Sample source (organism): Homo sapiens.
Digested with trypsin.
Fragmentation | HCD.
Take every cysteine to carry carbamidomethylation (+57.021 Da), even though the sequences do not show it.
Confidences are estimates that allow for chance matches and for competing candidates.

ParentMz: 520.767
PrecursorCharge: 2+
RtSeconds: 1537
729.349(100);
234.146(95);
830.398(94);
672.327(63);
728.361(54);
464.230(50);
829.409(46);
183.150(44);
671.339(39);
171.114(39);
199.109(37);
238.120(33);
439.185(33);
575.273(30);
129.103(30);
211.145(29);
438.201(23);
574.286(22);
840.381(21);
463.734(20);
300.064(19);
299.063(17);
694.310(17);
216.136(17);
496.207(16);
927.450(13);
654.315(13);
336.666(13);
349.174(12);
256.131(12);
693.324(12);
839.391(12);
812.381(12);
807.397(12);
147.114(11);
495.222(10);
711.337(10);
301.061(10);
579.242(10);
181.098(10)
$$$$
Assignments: y1 +K at 147.11, y2 +S at 234.15, y3 +D at 349.17, y5 +PQ(deam) at 575.27, y6 +P at 672.33, y6²⁺ at 336.67, y7 +G at 729.35, y8 +T at 830.40, y9 +P at 927.45, y9²⁺ at 464.23, b2 +LP at 211.15, b8 at 807.40, y1-H2O at 129.10, y2-H2O at 216.14, y6-H2O at 654.32, y7-H2O at 711.34, y8-H2O at 812.38, a2 at 183.15, internal-PT-CO at 171.11, internal-PT-H2O at 181.10, internal-PT at 199.11, internal-PTG-H2O at 238.12, internal-PTG at 256.13, internal-PPQ(deam)D at 439.19
Putative peptide: LPTGPPQ(deam)DSK
Estimated probability: 99%
Runners-up: none close
Mods: deamidation on Q7 | Molecular formula: C45H73N11O17 | Calculated monoisotopic mass: 1039.5186 Da | Protein match: Transforming growth factor beta activator LRRC32 (LRRC32, Q14392) | Position in protein: 279-288 | Organism: Homo sapiens | Residues the ladder does not order: P6-Q7